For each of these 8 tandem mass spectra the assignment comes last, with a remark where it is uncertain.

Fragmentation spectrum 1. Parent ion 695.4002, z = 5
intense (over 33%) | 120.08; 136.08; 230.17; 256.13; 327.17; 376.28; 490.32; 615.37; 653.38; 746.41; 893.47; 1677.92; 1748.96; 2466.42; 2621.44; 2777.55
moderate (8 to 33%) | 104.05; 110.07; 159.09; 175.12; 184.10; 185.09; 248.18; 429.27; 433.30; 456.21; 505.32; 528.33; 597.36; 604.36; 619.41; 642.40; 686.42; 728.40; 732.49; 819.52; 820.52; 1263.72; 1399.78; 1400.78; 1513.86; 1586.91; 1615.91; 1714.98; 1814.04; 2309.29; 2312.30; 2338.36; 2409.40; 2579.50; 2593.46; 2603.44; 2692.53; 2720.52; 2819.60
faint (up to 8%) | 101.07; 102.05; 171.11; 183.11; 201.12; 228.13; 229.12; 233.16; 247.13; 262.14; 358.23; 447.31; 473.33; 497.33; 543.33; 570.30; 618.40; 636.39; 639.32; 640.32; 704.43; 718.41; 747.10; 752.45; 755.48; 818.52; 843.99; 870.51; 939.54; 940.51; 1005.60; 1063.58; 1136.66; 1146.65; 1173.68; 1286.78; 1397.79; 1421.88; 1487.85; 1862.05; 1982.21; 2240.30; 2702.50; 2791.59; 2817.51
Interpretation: [TMT6plex]-QAVSMFLGAVEEAK[TMT6plex]K[TMT6plex]EGGTVVYGGK[TMT6plex] selected as M+1, 0.99
Intensity explained: 52%
Stretches of unproven order: E11-T19
Fragment matches: 376.28 [y1], 433.30 [y2], 490.32 [y3], 653.38 [y4], 752.45 [y5], 747.10 [y15^3], 2338.36 [y16], 2409.40 [y17], 2466.42 [y18], 2579.50 [y19], 358.23 [b1], 429.27 [b2], 528.33 [b3], 615.37 [b4], 746.41 [b5], 893.47 [b6], 1063.58 [b8], 2621.44 [b19], 2720.52 [b20], 2819.60 [b21], 1513.86 [y23-17^2], 597.36 [b4-18], 728.40 [b5-18], 2603.44 [b19-18], 2702.50 [b20-18], 718.41 [a5], 2593.46 [a19], 2692.53 [a20], 2791.59 [a21], 171.11 [AV internal], 183.11 [TV-18 internal], 201.12 [TV internal], 228.13 [GAV internal], 229.12 [VE internal], 101.07 [immonium Q], 102.05 [immonium E], 104.05 [immonium M], 120.08 [immonium F], 136.08 [immonium Y], 230.17 [whole tag]

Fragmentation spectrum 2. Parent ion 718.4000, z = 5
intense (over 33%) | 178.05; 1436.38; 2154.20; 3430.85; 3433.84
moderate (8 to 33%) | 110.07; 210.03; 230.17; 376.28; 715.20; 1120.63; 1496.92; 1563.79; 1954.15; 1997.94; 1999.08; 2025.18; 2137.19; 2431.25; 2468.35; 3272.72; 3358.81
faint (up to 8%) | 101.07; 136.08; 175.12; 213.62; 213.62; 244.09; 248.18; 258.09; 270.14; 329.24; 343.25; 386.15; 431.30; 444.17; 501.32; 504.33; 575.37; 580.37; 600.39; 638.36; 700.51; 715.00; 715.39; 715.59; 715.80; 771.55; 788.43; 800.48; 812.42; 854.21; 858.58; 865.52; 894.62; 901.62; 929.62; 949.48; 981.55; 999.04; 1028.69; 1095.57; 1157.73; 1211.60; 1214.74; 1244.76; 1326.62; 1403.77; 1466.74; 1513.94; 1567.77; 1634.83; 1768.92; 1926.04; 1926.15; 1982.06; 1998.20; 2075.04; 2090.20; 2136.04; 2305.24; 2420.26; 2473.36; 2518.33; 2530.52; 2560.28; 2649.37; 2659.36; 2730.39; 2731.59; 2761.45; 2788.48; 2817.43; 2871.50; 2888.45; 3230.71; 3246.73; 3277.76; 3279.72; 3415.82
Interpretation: no confident match

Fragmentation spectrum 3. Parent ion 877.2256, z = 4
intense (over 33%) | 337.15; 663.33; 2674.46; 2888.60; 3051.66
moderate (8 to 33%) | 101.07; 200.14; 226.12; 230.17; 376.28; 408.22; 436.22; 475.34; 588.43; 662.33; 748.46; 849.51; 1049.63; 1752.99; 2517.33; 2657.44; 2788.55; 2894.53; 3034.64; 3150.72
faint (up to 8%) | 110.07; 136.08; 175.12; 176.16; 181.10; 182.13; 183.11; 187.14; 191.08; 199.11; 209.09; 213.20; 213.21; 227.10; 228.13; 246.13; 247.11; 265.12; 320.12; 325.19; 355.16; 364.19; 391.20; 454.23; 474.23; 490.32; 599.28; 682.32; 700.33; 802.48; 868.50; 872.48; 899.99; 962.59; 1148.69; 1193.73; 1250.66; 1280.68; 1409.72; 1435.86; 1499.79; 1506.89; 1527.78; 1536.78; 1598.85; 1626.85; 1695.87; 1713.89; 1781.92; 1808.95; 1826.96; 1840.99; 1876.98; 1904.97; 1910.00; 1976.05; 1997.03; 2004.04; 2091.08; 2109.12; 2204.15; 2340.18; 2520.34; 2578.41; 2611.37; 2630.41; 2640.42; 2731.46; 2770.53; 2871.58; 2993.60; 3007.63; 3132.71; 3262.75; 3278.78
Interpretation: EPQVYTLPPSREEMTK[TMT6plex]NQVSLTC[Carbamidomethyl]LVK[TMT6plex], 0.99
Intensity explained: 38%
Stretches of unproven order: E1-P2, Y5-T6, L7-P8, P9-Q18
Fragment matches: 376.28 [y1], 475.34 [y2], 588.43 [y3], 748.46 [y4], 849.51 [y5], 962.59 [y6], 1049.63 [y7], 1148.69 [y8], 2578.41 [y18], 2788.55 [y20], 227.10 [b2], 355.16 [b3], 454.23 [b4], 2657.44 [y19-18], 2770.53 [y20-18], 2871.58 [y21-18], 3034.64 [y22-18], 3262.75 [y24-17], 209.09 [b2-18], 337.15 [b3-18], 436.22 [b4-18], 599.28 [b5-18], 700.33 [b6-18], 1250.66 [b11-18], 2340.18 [b18-18], 199.11 [a2], 325.19 [PQV internal], 364.19 [VYT internal], 391.20 [QVY internal], 474.23 [TC[Carbamidomethyl]LV internal], 101.07 [immonium Q], 136.08 [immonium Y], 230.17 [whole tag]

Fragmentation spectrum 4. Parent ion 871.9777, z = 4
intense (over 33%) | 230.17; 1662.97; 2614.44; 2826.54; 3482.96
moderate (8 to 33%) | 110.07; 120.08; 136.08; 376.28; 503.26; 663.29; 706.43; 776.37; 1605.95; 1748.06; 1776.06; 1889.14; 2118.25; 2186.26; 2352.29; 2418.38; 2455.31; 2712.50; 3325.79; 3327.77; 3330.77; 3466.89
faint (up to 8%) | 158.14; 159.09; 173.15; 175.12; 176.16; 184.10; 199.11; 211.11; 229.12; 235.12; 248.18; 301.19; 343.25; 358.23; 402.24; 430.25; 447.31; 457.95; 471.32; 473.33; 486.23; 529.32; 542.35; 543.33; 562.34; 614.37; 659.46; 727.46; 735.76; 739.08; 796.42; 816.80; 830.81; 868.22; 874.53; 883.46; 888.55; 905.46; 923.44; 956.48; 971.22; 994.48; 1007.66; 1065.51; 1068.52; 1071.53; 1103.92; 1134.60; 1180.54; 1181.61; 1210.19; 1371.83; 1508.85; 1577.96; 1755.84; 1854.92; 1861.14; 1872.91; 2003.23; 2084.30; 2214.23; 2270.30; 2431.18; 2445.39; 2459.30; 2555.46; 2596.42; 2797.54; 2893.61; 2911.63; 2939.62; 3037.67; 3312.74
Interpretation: [TMT6plex]-RLEK[TMT6plex]EVGTPHGIILDSVDAAFIC[Carbamidomethyl]PGSSR selected as M+2, 0.98
Intensity explained: 32%
Stretches of unproven order: R1-T8, P9-H10, L14-V17, P24-S27
Fragment matches: 175.12 [y1], 503.26 [y5], 663.29 [y6], 776.37 [y7], 923.44 [y8], 994.48 [y9], 1065.51 [y10], 1180.54 [y11], 1371.83 [b8], 457.95 [b8^3], 1605.95 [b10], 1662.97 [b11], 1776.06 [b12], 1889.14 [b13], 2418.38 [b18], 486.23 [y5-17], 2186.26 [b16-18], 1577.96 [a10], 1748.06 [a12], 1861.14 [a13], 110.07 [immonium H], 120.08 [immonium F], 230.17 [whole tag]

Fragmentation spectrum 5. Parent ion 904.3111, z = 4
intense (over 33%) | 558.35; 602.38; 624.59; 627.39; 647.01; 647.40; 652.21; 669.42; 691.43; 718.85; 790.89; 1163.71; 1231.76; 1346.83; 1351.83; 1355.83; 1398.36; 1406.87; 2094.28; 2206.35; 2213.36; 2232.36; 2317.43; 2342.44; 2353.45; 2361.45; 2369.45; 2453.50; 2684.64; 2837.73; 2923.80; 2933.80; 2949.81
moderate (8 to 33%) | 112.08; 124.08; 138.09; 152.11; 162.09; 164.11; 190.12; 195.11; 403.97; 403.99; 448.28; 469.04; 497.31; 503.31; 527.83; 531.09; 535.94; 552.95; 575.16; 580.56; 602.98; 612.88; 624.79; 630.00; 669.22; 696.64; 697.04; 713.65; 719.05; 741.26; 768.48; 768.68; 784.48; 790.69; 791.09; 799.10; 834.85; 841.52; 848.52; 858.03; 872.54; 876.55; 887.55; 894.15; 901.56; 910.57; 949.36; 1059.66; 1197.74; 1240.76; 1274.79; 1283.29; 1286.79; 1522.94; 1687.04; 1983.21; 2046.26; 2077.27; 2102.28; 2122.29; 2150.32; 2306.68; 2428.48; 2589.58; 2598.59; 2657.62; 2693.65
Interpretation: unassigned

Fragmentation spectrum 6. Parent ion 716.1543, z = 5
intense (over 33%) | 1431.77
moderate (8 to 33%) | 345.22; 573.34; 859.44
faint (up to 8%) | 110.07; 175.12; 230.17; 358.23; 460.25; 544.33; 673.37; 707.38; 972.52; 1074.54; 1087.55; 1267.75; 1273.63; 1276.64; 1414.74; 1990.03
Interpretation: [TMT6plex]-K[TMT6plex]TPEGRAS[Phospho]PAPGSGHPEGPGAHLDMNSLDR, 0.25; alternatively [TMT6plex]-K[TMT6plex]T[Phospho]PEGRASPAPGSGHPEGPGAHLDMNSLDR, 0.15; alternatively [TMT6plex]-K[TMT6plex]TPEGRASPAPGSGHPEGPGAHLDMNS[Phospho]LDR, 0.05
Fragment matches (first sequence): 175.12 [y1], 1267.75 [b8-98], 110.07 [immonium H], 230.17 [whole tag]

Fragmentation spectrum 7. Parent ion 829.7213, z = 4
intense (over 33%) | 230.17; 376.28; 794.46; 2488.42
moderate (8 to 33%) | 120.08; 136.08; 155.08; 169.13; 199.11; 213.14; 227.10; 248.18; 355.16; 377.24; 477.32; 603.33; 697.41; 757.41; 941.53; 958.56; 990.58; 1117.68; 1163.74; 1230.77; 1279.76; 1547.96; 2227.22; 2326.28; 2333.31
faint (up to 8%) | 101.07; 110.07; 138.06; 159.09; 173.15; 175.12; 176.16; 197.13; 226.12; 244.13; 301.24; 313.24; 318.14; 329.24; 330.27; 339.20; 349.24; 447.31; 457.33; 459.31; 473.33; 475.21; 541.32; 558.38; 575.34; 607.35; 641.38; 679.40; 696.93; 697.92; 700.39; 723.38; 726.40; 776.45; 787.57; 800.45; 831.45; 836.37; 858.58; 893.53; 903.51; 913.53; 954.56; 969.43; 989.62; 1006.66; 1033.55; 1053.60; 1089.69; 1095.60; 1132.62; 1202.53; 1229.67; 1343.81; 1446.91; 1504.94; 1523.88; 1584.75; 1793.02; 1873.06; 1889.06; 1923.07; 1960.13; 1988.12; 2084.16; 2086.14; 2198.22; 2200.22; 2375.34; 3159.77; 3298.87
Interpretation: [TMT6plex]-K[TMT6plex]VTAMQLYEC[Carbamidomethyl]Q[Deamidated]LIDK[TMT6plex]TTLDK[TMT6plex], 0.50; alternatively [TMT6plex]-K[TMT6plex]VTAMQLYEC[Carbamidomethyl]QLIDK[TMT6plex]TTLDK[TMT6plex] selected as M+1, 0.15
Fragment matches (first sequence): 376.28 [y1], 1163.74 [y6], 1504.94 [y9], 1923.07 [y12], 2086.14 [y13], 1229.67 [y16^2], 858.58 [b4], 989.62 [b5], 1117.68 [b6], 1230.77 [b7], 1089.69 [a6], 101.07 [immonium Q], 136.08 [immonium Y], 230.17 [whole tag]

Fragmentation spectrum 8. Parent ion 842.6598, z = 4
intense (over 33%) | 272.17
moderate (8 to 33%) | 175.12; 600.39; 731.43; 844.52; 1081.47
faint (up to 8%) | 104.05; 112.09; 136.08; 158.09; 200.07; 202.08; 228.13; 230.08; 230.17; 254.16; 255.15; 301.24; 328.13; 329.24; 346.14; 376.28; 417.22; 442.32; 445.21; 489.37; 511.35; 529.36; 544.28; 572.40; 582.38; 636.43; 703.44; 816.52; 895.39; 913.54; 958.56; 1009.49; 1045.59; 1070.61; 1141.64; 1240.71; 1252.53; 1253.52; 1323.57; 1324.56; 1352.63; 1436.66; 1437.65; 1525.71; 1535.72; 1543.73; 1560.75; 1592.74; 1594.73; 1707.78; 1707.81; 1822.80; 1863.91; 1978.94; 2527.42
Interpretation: [TMT6plex]-VLSAMINSNDDN[Deamidated]GVLAGNWSGTYTGGRDPR, 0.85; alternatively [TMT6plex]-VLSAMINSNDDNGVLAGN[Deamidated]WSGTYTGGRDPR, 0.05
Intensity explained: 76%
Stretches of unproven order: N9-D11, G13-V14, A16-N18, W19-D28
Fragment matches (first sequence): 175.12 [y1], 272.17 [y2], 1352.63 [y12], 1594.73 [y15], 1707.81 [y16], 1863.91 [y18], 1978.94 [y19], 329.24 [b1], 442.32 [b2], 529.36 [b3], 600.39 [b4], 731.43 [b5], 844.52 [b6], 958.56 [b7], 1045.59 [b8], 158.09 [y1-17], 254.16 [y2-18], 255.15 [y2-17], 511.35 [b3-18], 582.38 [b4-18], 1543.73 [b13-18], 301.24 [a1], 572.40 [a4], 703.44 [a5], 816.52 [a6], 202.08 [NS internal], 228.13 [IN internal], 230.08 [ND internal], 104.05 [immonium M], 112.09 [immonium R-17], 136.08 [immonium Y], 230.17 [whole tag]

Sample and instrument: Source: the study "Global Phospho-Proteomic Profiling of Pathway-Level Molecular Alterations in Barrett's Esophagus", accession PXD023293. The sample derives from Homo sapiens. The enzyme used for digestion was trypsin. Analysis was carried out on Q Exactive HF-X. Multiply charged fragments may be listed at their singly charged m/z, since the data were charge-deconvoluted.